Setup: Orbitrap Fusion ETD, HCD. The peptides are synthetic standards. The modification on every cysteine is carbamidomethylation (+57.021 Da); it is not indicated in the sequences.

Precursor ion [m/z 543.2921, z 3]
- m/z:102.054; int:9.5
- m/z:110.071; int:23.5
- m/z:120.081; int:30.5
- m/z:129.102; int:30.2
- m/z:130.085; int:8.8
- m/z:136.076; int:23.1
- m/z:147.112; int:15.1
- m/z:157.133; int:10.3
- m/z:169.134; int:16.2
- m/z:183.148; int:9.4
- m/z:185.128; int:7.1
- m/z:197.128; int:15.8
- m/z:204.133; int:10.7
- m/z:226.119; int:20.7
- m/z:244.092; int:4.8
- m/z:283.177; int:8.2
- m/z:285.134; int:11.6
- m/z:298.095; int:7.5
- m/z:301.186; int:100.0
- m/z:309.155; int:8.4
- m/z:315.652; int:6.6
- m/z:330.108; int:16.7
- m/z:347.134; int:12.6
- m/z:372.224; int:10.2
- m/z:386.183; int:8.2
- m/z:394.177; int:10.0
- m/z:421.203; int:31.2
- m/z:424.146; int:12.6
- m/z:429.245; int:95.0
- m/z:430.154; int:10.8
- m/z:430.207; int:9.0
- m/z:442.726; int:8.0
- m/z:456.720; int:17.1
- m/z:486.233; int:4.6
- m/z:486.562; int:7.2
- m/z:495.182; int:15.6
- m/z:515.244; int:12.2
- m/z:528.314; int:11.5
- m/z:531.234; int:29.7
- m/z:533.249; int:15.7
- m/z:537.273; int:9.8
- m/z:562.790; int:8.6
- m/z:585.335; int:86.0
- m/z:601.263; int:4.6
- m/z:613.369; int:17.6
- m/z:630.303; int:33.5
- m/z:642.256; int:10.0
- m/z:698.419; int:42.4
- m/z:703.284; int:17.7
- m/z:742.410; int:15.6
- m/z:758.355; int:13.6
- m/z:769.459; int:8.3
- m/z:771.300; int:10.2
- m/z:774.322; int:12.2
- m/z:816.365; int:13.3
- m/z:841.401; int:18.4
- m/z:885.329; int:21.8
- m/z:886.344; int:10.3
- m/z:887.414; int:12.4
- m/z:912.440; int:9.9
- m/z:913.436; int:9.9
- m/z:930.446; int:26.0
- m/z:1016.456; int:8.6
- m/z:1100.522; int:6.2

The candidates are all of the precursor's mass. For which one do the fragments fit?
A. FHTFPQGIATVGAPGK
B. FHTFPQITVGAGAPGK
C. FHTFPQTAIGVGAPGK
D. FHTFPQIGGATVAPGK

Candidate C, FHTFPQTAIGVGAPGK. Matching b and y ions: 13 for A, 11 for B, 17 for C and 10 for D.

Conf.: 0.99
Interpreted peaks: y3 = 301.186 | y5 = 429.245 | y7 = 585.335 | y8 = 698.419 | b5 = 630.303 | b7-H2O²⁺ = 421.203 | imm. F = 120.081 | y1-H2O = 129.102 | b8 = 930.446 | imm. H = 110.071 | int PQ = 226.119 | b7-H2O = 841.401 | b8-H2O²⁺ = 456.720 | b4 = 533.249 | y1 = 147.112 | b6 = 758.355 | b4-H2O = 515.244 | b2 = 285.134 | y6 = 528.314 | y2 = 204.133 | int AI-CO = 157.133 | y4 = 372.224 | b8-H2O 13C = 913.436 | b8-H2O = 912.440 | b7²⁺ = 430.207 | y1-NH3 = 130.085 | y9 = 769.459 | y3-H2O = 283.177 | b3 = 386.183 | int AI = 185.128 | b5²⁺ = 315.652